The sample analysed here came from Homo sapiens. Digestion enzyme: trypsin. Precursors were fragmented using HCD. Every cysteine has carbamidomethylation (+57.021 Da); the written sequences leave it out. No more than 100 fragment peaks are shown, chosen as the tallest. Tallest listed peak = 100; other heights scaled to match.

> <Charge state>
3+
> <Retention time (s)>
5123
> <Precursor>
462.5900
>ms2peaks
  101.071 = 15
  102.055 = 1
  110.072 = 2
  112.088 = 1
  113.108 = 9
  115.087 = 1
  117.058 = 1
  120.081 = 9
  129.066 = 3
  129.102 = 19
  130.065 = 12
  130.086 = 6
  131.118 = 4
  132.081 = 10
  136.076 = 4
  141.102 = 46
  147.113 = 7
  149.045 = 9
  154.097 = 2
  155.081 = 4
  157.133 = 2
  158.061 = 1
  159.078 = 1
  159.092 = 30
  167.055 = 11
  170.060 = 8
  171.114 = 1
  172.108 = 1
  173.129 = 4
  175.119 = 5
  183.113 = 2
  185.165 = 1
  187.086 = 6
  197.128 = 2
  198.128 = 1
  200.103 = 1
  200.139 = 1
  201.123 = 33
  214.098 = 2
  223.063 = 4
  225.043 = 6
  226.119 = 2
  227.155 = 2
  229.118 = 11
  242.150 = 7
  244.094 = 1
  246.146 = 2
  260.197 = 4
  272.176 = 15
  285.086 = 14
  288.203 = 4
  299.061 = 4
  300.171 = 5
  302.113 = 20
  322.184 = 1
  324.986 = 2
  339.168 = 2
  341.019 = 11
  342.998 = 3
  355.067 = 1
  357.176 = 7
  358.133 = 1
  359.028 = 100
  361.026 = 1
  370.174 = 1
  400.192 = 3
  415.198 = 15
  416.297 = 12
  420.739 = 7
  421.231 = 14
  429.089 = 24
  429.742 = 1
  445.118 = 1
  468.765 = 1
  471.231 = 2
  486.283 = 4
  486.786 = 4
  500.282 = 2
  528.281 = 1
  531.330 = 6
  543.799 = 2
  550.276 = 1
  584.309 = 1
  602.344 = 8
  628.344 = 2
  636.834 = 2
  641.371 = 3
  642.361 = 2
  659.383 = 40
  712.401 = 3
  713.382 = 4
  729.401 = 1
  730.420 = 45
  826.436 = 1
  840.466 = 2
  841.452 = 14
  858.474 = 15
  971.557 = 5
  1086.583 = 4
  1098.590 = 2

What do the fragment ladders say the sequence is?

The precursor ion at m/z 462.5900 carries charge 3+, so its neutral mass is 1384.748 Da.

y series, C-terminal end first, starting from the mass of water plus a proton (19.018):
y1 147.113: +128.095 = K
y2 260.197: +113.084 = L/I
y3 416.297: +156.100 = R
y4 531.330: +115.033 = D
y 659.383: +128.053 = maybe Q, or A + G; order not shown
y 730.420: +71.037 = A
y 858.474: +128.054 = Q
y 971.557: +113.083 = L/I
y 1086.583: +115.026 = D
From the last y ion up to MH+: 299.17 = maybe L/I + W; order not shown

b series, read from the N-terminus, starting from a proton (1.007):
b2 300.171: +299.164 = maybe L/I + W; order not shown
b3 415.198: +115.027 = D
b4 528.281: +113.083 = L/I

Reading, N- to C-terminus: [299.164]DLQA[128.053]DRLK (unresolved stretches are given as masses). L = Leu or Ile.

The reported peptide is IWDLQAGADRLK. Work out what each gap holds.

299.164 Da is IW, whose residues add up to 299.163.
128.053 Da is GA, whose residues add up to 128.059.
Calculated mass 1384.746 Da; observed 1384.748 Da.

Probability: 0.99
Interpreted peaks:
730.420 → y7
659.383 → y6
159.092 → immonium W
129.102 → y1-H2O
415.198 → b3
858.474 → y8
101.071 → immonium Q
272.176 → a2
421.231 → y8-NH3++
841.452 → y8-NH3
416.297 → y3
420.739 → y8-H2O++
357.176 → int. DLQ
147.113 → y1
130.086 → y1-NH3
531.330 → y4
971.557 → y9
300.171 → b2
486.786 → y9++ 13C
486.283 → y9++
1086.583 → y10
260.197 → y2
400.192 → int. GADR
712.401 → y7-H2O
641.371 → y6-H2O
642.361 → y6-NH3
636.834 → y11++
840.466 → y8-H2O
500.282 → a4
543.799 → y10++
200.139 → y3-NH3++
528.281 → b4
429.742 → y8++
112.088 → immonium R-NH3
200.103 → int. AGA
244.094 → int. GAD